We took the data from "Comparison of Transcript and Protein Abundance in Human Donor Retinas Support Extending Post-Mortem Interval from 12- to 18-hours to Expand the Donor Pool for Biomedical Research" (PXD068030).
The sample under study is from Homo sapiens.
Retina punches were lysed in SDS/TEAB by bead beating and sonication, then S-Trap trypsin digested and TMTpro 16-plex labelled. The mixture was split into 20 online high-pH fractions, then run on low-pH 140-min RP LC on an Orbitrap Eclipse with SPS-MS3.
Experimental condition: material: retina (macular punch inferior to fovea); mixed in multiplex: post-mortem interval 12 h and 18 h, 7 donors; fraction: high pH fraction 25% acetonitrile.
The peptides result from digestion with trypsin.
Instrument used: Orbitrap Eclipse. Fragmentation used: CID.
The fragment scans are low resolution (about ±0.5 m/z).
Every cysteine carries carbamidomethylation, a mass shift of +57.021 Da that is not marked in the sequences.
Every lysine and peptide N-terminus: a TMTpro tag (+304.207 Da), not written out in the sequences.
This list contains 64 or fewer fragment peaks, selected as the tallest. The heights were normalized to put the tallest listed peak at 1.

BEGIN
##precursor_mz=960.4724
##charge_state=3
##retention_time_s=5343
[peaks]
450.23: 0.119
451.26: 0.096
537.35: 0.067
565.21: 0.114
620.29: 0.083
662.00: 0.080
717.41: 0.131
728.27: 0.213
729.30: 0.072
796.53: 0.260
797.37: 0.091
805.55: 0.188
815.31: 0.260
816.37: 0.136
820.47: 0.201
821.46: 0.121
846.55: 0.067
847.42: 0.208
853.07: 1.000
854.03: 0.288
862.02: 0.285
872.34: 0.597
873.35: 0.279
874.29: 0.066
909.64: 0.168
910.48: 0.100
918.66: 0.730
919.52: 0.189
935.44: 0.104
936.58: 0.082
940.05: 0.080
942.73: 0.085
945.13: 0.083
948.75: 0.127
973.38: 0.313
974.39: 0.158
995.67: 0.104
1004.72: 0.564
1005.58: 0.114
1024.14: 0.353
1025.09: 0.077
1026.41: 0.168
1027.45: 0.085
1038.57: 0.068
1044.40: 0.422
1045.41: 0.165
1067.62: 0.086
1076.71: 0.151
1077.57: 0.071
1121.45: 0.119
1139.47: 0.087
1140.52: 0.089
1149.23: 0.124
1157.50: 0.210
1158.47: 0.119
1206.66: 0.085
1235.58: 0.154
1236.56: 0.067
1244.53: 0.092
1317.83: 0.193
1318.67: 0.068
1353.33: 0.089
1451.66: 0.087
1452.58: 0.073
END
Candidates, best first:
  DVTSLDWNSEGTLLATGSYDGFAR, 0.99
PTMs: only the fixed ones; Intensity explained: 82%; Bond coverage: 18 of 23; From protein: F-box-like/WD repeat-containing protein TBL1XR1 (TBL1XR1, Q9BZK7); Residues: 227-250; Protein's organism: Homo sapiens; Neutral mass: 2878.395 Da
Interpreted peaks:
450.23 y4
565.21 y5
620.29 b3
662.00 b9++
728.27 y6
729.30 y6 13C
796.53 b12-H2O++
805.55 b12++
815.31 y7
816.37 y7 13C
820.47 b5
821.46 b5 13C
853.07 b13-H2O++
862.02 b13++
872.34 y8
873.35 y8 13C
909.64 b14-H2O++
918.66 b14++
935.44 b6
945.13 b15-H2O++
973.38 y9
974.39 y9 13C
995.67 b16-H2O++
1004.72 b16++
1024.14 b17-H2O++
1026.41 y10-H2O
1027.45 y10-H2O 13C
1044.40 y10
1045.41 y10 13C
1067.62 b18-H2O++
1076.71 b18++
1121.45 b7 or y21-H2O++
1139.47 y11-H2O
1140.52 y11-NH3
1149.23 b19-H2O++
1157.50 y11
1158.47 y11 13C
1206.66 b20-H2O++
1235.58 b8
1236.56 b8 13C
1244.53 b21++
1317.83 b22++
1353.33 b23++
1451.66 b10
1452.58 b10 13C